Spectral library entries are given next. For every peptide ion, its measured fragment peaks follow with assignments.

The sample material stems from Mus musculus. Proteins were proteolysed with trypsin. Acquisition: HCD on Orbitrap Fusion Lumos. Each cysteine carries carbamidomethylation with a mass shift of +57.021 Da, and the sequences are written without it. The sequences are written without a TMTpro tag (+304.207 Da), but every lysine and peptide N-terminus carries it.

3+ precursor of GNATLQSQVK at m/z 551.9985
> 101.071  10.8% [Imm-Q]
> 105.066  2.8%
> 110.071  1.4%
> 136.071  2.7%
> 149.131  2.2%
> 149.141  2.9%
> 149.151  4.6%
> 149.161  2.5%
> 149.170  1.5%
> 171.076  2.2%
> 175.119  1.7%
> 178.260  4.5%
> 181.061  4.2%
> 183.113  5.4%
> 187.144  2.8% [internal-TL-CO]
> 188.103  1.8% [internal-QS-CO]
> 198.087  9.7% [internal-QS-H2O]
> 199.071  3.8%
> 200.140  1.4%
> 210.025  1.6%
> 215.114  1.7%
> 215.139  2.0% [internal-TL]
> 216.098  15.5% [internal-QS]
> 226.164  1.4% [y1++]
> 230.171  8.0%
> 232.177  3.3%
> 242.150  8.9% [internal-LQ]
> 274.161  3.4%
> 293.169  1.4%
> 301.682  5.9%
> 302.176  1.7%
> 305.215  7.7% [intact tag]
> 306.676  3.2%
> 307.167  10.9%
> 309.120  5.3%
> 310.688  1.7%
> 311.172  3.3% [internal-LQS-H2O]
> 315.179  1.6%
> 315.680  36.2%
> 323.224  2.2%
> 324.686  8.9%
> 326.146  4.7% [internal-QSQ-H2O]
> 327.130  4.1%
> 329.182  1.7% [internal-LQS]
> 330.722  5.9%
> 344.157  2.0% [internal-QSQ]
> 351.211  1.5%
> 355.069  1.6%
> 358.225  6.7%
> 362.236  3.5% [b1]
> 372.222  15.2%
> 381.227  2.7%
> 388.289  3.9%
> 429.754  2.3%
> 436.252  2.2%
> 438.267  3.5% [y5-H2O++]
> 448.284  1.5% [a2]
> 450.317  5.8%
> 451.320  100.0% [y1]
> 454.216  1.4%
> 461.305  1.6%
> 476.279  20.9% [b2]
> 479.768  2.3%
> 488.280  1.4%
> 488.774  2.9%
> 519.322  7.4% [a3]
> 546.313  1.5%
> 547.317  35.3% [b3]
> 549.386  3.2%
> 550.389  58.3% [y2]
> 604.335  8.9%
> 620.370  8.2% [a4]
> 629.352  3.0%
> 630.354  53.7% [b4-H2O]
> 647.364  4.0%
> 648.364  81.8% [b4]
> 660.434  2.1% [y3-H2O]
> 661.421  10.2% [y3-NH3]
> 678.448  11.6% [y3]
> 717.423  3.3%
> 730.443  1.5%
> 733.454  6.1% [a5]
> 743.439  9.6% [b5-H2O]
> 747.927  4.1%
> 748.453  3.7% [y4-NH3]
> 760.449  2.1%
> 761.449  37.3% [b5]
> 765.481  23.7% [y4]
> 778.476  3.8%
> 859.489  1.9%
> 861.517  2.5% [a6]
> 876.513  3.9% [y5-NH3]
> 889.506  11.5% [b6]
> 893.539  3.1% [y5]
> 958.532  3.9% [b7-H2O]
> 976.543  3.1% [b7]
> 1104.597  1.6% [b8]
> 1330.688  1.8%
> 1338.726  1.8%
> 1340.717  1.7%
Match confidence: high, 99%

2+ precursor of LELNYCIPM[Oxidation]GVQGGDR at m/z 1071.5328
> 104.015  6.1%
> 108.797  7.3%
> 112.992  7.3%
> 115.958  7.8%
> 116.264  8.1%
> 124.211  9.0%
> 150.765  9.3%
> 161.044  10.9%
> 175.119  36.0% [y1]
> 178.257  100.0%
> 178.267  40.3%
> 193.677  10.8%
> 230.170  22.4%
> 240.715  11.3%
> 242.951  12.3%
> 249.835  11.0%
> 295.249  10.4%
> 305.214  25.0% [intact tag]
> 390.305  29.7% [a1]
> 418.299  49.3% [b1]
> 468.000  14.7%
> 500.625  11.6%
> 506.276  28.0%
> 547.343  70.5% [b2]
> 602.323  11.7%
> 660.426  29.3% [b3]
> 774.472  39.1% [b4]
> 851.404  17.4%
> 868.426  79.4% [y9-CH4SO]
> 928.459  12.2%
> 932.430  15.4% [y9]
> 937.531  34.4% [b5]
> 963.213  12.9%
> 1006.553  14.1%
> 1031.024  23.5%
> 1039.532  90.9% [parent-CH4SO++]
> 1097.563  45.5% [b6]
> 1141.548  17.5% [y11-CH4SO]
> 1210.647  15.4% [b7]
> 1304.610  16.6% [y12-CH4SO]
> 1418.637  25.1%
> 1518.226  16.7%
> 1527.743  14.7%
> 1673.781  15.9%
> 1848.910  18.5%
> 1917.933  18.9%
> 1920.947  14.2%
> 1921.929  21.6%
> 1923.949  31.8%
> 1958.605  14.6%
Match confidence: high, 99%